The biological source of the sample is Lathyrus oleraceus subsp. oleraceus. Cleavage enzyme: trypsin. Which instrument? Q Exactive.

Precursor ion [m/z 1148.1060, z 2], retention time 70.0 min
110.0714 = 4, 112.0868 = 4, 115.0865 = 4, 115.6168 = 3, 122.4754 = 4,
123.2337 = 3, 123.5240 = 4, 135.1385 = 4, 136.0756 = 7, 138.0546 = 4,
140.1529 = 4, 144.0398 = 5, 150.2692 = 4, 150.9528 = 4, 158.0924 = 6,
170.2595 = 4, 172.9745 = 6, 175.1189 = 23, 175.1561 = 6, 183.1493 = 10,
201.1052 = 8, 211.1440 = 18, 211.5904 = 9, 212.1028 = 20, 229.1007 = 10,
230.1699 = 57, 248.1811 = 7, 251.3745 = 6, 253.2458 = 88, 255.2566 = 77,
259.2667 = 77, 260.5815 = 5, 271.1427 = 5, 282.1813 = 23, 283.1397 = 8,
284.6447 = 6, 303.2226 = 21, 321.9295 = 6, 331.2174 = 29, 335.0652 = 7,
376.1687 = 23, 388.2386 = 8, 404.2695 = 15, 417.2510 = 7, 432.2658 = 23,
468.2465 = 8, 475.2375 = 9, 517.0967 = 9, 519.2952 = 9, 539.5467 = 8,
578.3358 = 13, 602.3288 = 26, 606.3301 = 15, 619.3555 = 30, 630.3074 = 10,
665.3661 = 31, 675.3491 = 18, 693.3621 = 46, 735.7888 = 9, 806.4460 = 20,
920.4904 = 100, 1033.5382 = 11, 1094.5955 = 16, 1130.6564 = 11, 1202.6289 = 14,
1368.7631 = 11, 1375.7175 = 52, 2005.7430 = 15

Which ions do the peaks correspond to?
175.1189: y1 +R, 619.3555: y5, 1375.7175: y12, 331.2174: b1 +[+229.1629]-T, 432.2658: b2 +T, 519.2952: b3 +S, 606.3301: b4 +S, 693.3621: b5 +S, 806.4460: b6 +L, 920.4904: b7 +N, 1202.6289: b10 +PNA, 158.0924: y1-NH3, 602.3288: y5-NH3, 675.3491: b5-H2O, 303.2226: a1, 404.2695: a2, 578.3358: a4, 665.3661: a5, 282.1813: int PLA, 283.1397: int PNA, 376.1687: int PMF, 475.2375: int PMFV, 112.0868: imm(R-NH3), 136.0756: imm(Y), 230.1699: whole tag

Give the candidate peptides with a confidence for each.
[+229.1629]-TTSSSLNPNAPMFVPLAYR
P(correct): 99%

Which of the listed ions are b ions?
b1, b2, b3, b4, b5, b6, b7 and b10.